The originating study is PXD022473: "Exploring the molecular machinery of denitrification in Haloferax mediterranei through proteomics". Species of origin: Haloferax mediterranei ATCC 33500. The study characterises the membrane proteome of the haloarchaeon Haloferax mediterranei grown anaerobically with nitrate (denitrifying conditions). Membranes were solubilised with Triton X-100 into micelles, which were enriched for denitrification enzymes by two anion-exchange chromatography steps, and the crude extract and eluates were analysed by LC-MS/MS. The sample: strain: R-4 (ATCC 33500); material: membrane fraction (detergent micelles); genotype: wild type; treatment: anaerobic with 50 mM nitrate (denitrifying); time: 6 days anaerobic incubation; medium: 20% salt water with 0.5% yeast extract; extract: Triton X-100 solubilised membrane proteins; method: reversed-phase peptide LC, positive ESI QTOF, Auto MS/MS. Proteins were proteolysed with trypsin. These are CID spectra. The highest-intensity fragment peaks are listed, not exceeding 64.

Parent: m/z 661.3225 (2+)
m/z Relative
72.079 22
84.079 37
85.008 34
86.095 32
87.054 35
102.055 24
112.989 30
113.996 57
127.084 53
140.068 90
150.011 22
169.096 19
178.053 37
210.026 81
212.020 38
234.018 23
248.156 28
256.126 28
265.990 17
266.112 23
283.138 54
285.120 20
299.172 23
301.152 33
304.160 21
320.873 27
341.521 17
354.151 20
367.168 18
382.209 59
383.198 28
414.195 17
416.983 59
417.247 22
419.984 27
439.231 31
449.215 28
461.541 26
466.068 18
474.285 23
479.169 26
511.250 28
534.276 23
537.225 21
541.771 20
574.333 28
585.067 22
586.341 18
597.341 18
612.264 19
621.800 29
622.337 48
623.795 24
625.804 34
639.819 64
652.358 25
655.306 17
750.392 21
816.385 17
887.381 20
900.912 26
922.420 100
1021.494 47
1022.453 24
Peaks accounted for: Imm-V = 72.08 | Imm-L/I = 86.10 | a1 = 102.06 | b2-H2O = 283.14 | b2 = 301.15 | y2 = 304.16 | b3-H2O = 382.21 | b3-NH3 = 383.20 | y3 = 417.25 | b4-H2O = 439.23 | int(GFLR) = 474.29 | y9 2+ = 511.25 | y6 = 750.39 | b8-H2O = 887.38 | y8 = 922.42 | y9 = 1021.49
Leading candidate: EK(+43.01)VGDEGFLRE, 65%; else (+43.01)-EKVGDEGFLRE, 15%
The peaks do not settle the modification site.
Protein's organism: Haloferax mediterranei